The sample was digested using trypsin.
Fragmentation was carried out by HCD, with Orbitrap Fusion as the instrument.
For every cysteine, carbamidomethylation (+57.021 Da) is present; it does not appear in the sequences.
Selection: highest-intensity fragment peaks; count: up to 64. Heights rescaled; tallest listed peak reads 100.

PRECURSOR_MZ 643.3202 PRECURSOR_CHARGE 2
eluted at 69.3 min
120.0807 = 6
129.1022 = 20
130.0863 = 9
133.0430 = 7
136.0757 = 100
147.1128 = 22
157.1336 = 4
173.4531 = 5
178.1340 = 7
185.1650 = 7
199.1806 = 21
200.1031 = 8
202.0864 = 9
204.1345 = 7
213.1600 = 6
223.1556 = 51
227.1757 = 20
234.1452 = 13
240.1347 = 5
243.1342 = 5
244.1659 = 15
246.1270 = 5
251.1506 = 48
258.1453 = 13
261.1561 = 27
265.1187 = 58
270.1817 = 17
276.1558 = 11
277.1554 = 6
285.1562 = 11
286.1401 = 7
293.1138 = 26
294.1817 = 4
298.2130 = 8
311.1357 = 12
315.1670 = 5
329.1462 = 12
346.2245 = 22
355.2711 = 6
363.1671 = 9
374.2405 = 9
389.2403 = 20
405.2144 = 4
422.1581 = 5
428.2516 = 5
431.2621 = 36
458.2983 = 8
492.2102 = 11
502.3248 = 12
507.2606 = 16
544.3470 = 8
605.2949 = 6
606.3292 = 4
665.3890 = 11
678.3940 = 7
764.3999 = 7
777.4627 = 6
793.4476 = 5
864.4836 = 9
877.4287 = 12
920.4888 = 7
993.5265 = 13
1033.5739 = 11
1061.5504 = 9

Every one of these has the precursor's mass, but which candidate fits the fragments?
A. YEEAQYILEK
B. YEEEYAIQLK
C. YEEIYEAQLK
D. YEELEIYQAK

Answer: A
Matches (b and y ions) = 10 for A, 5 for B, 5 for C and 5 for D.

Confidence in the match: very high
Labelled peaks:
* 129.1022 = y1-H2O
* 130.0863 = y1-NH3
* 136.0757 = Imm-Y
* 147.1128 = y1
* 258.1453 = y2-H2O
* 265.1187 = a2
* 276.1558 = y2
* 293.1138 = b2
* 311.1357 = int EAQ-H2O
* 329.1462 = int EAQ
* 363.1671 = int AQY
* 389.2403 = y3
* 405.2144 = int QYI
* 422.1581 = b3
* 492.2102 = int EAQY
* 502.3248 = y4
* 665.3890 = y5
* 793.4476 = y6
* 864.4836 = y7
* 993.5265 = y8
Likely interfering peptide: HLLGVSAVCISK/2 at m/z 642.36, with y2 234.1452, b2 251.1506, y4 507.2606, y5 606.3292, b7 678.3940, y7 764.3999, b8 777.4627, y9 920.4888, y10 1033.5739